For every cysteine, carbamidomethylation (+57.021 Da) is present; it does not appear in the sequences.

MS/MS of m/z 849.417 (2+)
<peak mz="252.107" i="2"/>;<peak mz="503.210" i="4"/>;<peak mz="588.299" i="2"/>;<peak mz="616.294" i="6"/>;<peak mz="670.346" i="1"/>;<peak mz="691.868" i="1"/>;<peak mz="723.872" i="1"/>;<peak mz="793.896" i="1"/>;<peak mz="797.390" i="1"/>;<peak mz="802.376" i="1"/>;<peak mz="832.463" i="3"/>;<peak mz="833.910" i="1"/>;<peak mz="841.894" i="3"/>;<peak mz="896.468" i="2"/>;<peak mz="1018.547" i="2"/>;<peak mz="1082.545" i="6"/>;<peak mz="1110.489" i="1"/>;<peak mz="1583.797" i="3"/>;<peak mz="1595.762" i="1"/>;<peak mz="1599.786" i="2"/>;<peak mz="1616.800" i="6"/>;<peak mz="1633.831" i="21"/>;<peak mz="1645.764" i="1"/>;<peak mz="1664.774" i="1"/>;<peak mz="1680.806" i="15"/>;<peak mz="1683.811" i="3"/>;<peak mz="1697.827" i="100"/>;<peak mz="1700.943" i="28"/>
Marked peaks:
y7 896.468
y8 +W 1082.545
y11 2+ +NHI 723.872
y12 +H 1583.797
b2 +NH 252.107
b4 +NH 503.210
b5 +I 616.294
b6 +W 802.376
y7-CH4SO 832.463
y8-CH4SO 1018.547
y11-CH4SO 2+ 691.868
a5 588.299
parent 1697.827
Candidate sequences:
* NHNHIWQVLM[Oxidation]YAR (0.90)
Mods: oxidation on M10
Formula: C76H112N24O19S
Theoretical neutral mass: 1696.8256 Da
Precursor neutral mass: 1696.819 Da
Order taken from the database: N3-H4, Q7-R13

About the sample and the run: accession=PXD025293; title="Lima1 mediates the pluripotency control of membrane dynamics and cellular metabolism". The sample was sourced from Mus musculus. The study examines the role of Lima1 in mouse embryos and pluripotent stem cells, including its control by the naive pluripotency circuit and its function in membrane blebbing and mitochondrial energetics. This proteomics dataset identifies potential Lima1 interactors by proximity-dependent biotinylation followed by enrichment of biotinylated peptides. Recorded for this sample: treatment: proximity-dependent biotinylation of Lima1 interactors; extract: anti-biotin antibody enrichment of biotinylated peptides. The protease here was trypsin. The data come from timsTOF Pro. Multiply charged fragments may be listed at their singly charged m/z, since the data were charge-deconvoluted.